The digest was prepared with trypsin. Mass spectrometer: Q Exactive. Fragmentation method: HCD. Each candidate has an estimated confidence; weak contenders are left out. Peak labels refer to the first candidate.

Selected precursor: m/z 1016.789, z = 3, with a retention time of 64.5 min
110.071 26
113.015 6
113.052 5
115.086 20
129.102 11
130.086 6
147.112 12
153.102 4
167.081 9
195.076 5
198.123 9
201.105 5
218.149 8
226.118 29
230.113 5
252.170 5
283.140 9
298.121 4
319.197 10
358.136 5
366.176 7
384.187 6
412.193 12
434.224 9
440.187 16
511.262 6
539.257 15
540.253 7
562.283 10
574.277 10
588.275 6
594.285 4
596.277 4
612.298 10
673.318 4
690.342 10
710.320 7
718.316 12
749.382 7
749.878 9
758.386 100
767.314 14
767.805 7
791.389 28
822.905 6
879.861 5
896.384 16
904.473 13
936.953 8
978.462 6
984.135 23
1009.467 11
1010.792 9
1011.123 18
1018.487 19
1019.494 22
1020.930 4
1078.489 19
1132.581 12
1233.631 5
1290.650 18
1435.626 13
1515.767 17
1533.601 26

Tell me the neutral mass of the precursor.
With 1.00728 as the proton mass, (m/z − 1.00728) × 3 = 3047.345 Da.

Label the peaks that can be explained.
758.39 is y14++; 226.12 is PQ internal; 791.39 is y7; 1533.60 is b14; 110.07 is imm(H); 984.14 is parent-H3PO4+++; 1019.49 is y9; 1078.49 is b11-H3PO4; 1290.65 is y12; 1011.12 is parent-NH3+++; 1515.77 is y14; 440.19 is b4; 896.38 is b9; 539.26 is b5; 904.47 is y8; 1435.63 is b14-H3PO4; 718.32 is b14-H3PO4++; 412.19 is a4; 147.11 is y1; 1132.58 is y10; 1009.47 is b10; 129.10 is y1-H2O; 319.20 is y3; 612.30 is PQGTLD internal; 562.28 is y5; 690.34 is y6; 283.14 is PQG internal; 198.12 is PQ-CO internal; 434.22 is y4; 1010.79 is parent-H2O+++; 749.88 is y14-NH3++; 218.15 is y2; 936.95 is y17++; 710.32 is b7; 749.38 is y14-H2O++; 130.09 is y1-NH3; 588.28 is b12-H3PO4++; 822.91 is y15++; 511.26 is a5; 384.19 is PQGT internal; 230.11 is TQ internal; 1233.63 is y11; 358.14 is GNGE internal; 879.86 is b16++; 596.28 is b6; 673.32 is y6-NH3

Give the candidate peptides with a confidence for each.
TSNHVGNGEIS[Phospho]PMEPQGTLDITQQDTAK, confident, 99%

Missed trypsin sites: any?
None.

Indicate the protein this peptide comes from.
AT-rich interactive domain-containing protein 2 (ARID2, Q68CP9), residues 1381 to 1408.

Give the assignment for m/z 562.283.
m/z 562.283: y5, the last 5 residues (QDTAK), charge 1+.